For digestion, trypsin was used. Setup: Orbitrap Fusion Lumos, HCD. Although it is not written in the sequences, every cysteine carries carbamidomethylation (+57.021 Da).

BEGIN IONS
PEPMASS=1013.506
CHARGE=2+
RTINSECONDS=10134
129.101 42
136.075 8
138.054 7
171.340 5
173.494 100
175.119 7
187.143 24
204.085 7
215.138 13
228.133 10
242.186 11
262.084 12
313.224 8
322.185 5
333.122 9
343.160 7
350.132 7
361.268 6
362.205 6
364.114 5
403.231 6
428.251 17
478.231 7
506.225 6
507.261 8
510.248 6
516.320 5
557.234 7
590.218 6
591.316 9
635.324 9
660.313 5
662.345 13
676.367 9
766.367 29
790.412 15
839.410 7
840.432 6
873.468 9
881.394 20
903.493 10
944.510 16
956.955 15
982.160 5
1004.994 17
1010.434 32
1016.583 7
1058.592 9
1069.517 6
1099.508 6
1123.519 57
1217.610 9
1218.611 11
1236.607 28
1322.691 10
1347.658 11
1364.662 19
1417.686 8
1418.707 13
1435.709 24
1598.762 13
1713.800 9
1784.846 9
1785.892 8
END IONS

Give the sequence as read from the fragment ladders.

The precursor sits at m/z 1013.506 with charge 2+, so the neutral mass is 2024.997 Da.

We read the y series from the C-terminus, starting from water plus a proton (19.018):
y1 175.119: +156.101 = R
y2 322.185: +147.066 = F
y4 507.261: +185.076 = a gap consistent with A + N, or G + Q
y5 635.324: +128.063 = Q
y6 766.367: +131.043 = M
y7 881.394: +115.027 = D
y8 1010.434: +129.040 = E
y9 1123.519: +113.085 = L/I
y10 1236.607: +113.088 = L/I
y11 1364.662: +128.055 = Q
y12 1435.709: +71.047 = A
y13 1598.762: +163.053 = Y
y14 1713.800: +115.038 = D
y15 1784.846: +71.046 = A
Subtracting the last y ion from MH+: 241.16 = a gap consistent with L/I + Q

b series from the N-terminal end, starting value H+ (1.007):
b2 242.186: +241.179 = a gap consistent with K + L/I
b3 313.224: +71.038 = A
b4 428.251: +115.027 = D
b5 591.316: +163.065 = Y
b6 662.345: +71.029 = A
b7 790.412: +128.067 = Q
b8 903.493: +113.081 = L/I
b9 1016.583: +113.090 = L/I

Together the steps give (241.179 Da)ADYAQLLEDMQ(185.076 Da)FR, with each open stretch written as its mass. L stands for leucine or isoleucine, which have the same mass.

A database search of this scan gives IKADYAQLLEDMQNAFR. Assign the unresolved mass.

IK weighs 241.179, for the gap of 241.179.
NA weighs 185.080, for the gap of 185.076.
Its calculated mass is 2024.999 Da, and the precursor gives 2024.997.

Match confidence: high
Explained peaks: 175.119: y1, 322.185: y2, 507.261: y4, 635.324: y5, 766.367: y6, 881.394: y7, 1010.434: y8, 1123.519: y9, 1236.607: y10, 1364.662: y11, 1435.709: y12, 1598.762: y13, 1713.800: y14, 1784.846: y15, 956.955: y16++, 242.186: b2, 313.224: b3, 428.251: b4, 591.316: b5, 662.345: b6, 790.412: b7, 903.493: b8, 1016.583: b9, 1417.686: y12-H2O, 1004.994: precursor-NH3++, 350.132: internal ADY, 478.231: internal KADY, 136.075: Imm-Y